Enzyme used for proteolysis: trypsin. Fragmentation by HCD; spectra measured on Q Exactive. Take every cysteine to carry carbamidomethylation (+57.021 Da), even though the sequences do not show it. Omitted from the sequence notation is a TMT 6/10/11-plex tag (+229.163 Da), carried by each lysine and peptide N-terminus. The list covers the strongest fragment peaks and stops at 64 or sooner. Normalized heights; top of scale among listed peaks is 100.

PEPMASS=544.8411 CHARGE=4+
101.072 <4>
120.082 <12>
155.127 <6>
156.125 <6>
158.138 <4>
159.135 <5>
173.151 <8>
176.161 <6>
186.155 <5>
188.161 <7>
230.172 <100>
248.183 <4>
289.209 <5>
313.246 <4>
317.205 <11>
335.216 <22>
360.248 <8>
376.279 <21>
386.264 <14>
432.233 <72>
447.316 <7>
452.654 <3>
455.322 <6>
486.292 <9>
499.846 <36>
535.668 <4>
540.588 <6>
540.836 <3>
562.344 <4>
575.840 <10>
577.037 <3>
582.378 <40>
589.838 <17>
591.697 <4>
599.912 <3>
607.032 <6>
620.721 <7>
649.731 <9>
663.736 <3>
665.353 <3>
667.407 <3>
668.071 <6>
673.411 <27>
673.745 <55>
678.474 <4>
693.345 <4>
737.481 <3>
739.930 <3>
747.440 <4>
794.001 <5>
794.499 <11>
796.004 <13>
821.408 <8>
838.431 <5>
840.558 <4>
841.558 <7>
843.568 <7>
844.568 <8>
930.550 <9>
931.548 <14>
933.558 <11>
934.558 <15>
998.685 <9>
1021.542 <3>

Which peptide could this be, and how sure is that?
  SN[Deamidated]NFQKPKPAK (0.95)

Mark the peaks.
{"immonium Q": 101.072, "immonium F": 120.082, "cleaved tag": 230.172, "a1": 289.209, "b1": 317.205, "y1": 376.279, "b2": 432.233, "y2": 447.316, "y6+++": 452.654, "y5++": 499.846, "precursor-NH3++++": 540.588, "precursor-NH3++++ iso1": 540.836, "y9+++": 582.378, "b6++": 589.838, "y10+++": 620.721, "a4": 665.353, "y6++": 678.474, "b4": 693.345, "int NFQK": 747.440, "b5": 821.408, "y5": 998.685}

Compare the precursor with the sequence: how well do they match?
Expected m/z 544.8370; deviation +7.6 ppm.

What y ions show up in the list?
y1, y2, y5, y6, y9 and y10.

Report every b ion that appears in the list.
b1, b2, b4, b5 and b6.